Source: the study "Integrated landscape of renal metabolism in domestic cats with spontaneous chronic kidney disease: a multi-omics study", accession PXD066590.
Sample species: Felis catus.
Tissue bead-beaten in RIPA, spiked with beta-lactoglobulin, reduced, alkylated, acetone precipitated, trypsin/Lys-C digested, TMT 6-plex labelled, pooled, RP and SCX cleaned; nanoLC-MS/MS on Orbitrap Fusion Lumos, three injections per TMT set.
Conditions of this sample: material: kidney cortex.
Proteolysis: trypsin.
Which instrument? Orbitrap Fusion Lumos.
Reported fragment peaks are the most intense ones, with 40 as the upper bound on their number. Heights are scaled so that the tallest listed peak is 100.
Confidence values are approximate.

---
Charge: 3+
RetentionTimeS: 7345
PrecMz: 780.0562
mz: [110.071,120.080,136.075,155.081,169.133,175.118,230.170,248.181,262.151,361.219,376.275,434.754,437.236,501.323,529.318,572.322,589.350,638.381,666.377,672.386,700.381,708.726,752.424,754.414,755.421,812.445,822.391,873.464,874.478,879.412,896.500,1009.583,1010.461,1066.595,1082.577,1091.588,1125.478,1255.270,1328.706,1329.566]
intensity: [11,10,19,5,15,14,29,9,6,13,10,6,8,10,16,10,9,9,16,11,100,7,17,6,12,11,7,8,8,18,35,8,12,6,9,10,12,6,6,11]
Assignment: (tmt)-VEGGQPVIGFDMGGTSTDVSR, 99%
Intensity explained: 57%; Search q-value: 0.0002; Organism: Felis catus; Order not shown by the fragments: V1-G4, P6-V7, G14-D18
Explained peaks:
  120.080 imm F
  175.118 y1
  230.170 intact tag
  262.151 y2
  361.219 y3
  572.322 b4
  672.386 a5
  700.381 b5
  822.391 y8
  879.412 y9
  896.500 b7
  1009.583 b8
  1010.461 y10
  1066.595 b9
  1125.478 y11
  1328.706 b11
  1329.566 y13